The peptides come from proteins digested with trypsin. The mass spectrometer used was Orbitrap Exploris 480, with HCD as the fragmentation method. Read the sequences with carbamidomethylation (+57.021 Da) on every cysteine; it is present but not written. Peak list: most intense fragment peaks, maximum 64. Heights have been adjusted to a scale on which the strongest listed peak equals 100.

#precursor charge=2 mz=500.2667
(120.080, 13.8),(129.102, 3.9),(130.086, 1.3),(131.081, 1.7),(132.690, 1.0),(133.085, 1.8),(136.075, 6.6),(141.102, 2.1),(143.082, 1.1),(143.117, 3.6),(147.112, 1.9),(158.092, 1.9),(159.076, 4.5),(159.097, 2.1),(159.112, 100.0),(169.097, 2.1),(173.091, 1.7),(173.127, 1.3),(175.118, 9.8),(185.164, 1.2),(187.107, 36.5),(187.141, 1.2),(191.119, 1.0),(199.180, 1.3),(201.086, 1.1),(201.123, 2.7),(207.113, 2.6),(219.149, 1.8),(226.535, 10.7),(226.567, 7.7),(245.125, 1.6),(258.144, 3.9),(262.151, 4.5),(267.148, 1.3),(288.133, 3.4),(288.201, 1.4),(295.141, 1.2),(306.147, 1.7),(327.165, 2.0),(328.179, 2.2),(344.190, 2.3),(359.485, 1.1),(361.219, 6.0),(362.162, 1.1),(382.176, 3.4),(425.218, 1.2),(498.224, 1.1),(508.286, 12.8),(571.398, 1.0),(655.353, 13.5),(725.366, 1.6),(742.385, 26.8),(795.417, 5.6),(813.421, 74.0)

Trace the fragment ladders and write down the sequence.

Precursor m/z 500.2667 at 2+ works out to 998.519 Da neutral mass.

Here is the y series, read from the C-terminus and starting from water plus a proton (19.018):
y1 175.118: +156.100 = R
y2 262.151: +87.033 = S
y3 361.219: +99.068 = V
y4 508.286: +147.067 = F
y5 655.353: +147.067 = F
y6 742.385: +87.032 = S
y7 813.421: +71.036 = A
Remainder from the last y ion to MH+: 186.11 = a gap that may be S + V (this step gives no order)

From a start of one proton (1.007), the b ions read from the N-terminal end:
b2 187.107: +186.100 = a gap that may be S + V (this step gives no order)
b3 258.144: +71.037 = A

From these steps alone: [186.100 Da]ASFFVSR.

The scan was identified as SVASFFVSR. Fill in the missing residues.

SV weighs 186.100, for the gap of 186.100.
Calculated mass 998.519 Da; observed 998.519 Da.

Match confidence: 0.99
Annotation: 159.11 [a2], 813.42 [y7], 187.11 [b2], 742.39 [y6], 120.08 [Imm-F], 655.35 [y5], 508.29 [y4], 175.12 [y1], 361.22 [y3], 795.42 [y7-H2O], 159.08 [AS internal], 262.15 [y2], 258.14 [b3], 382.18 [SFF internal], 344.19 [y3-NH3], 328.18 [y5^2], 169.10 [b2-H2O], 327.17 [b4-H2O], 158.09 [y1-NH3], 131.08 [AS-CO internal], 245.13 [y2-NH3], 267.15 [FF-CO internal], 295.14 [FF internal]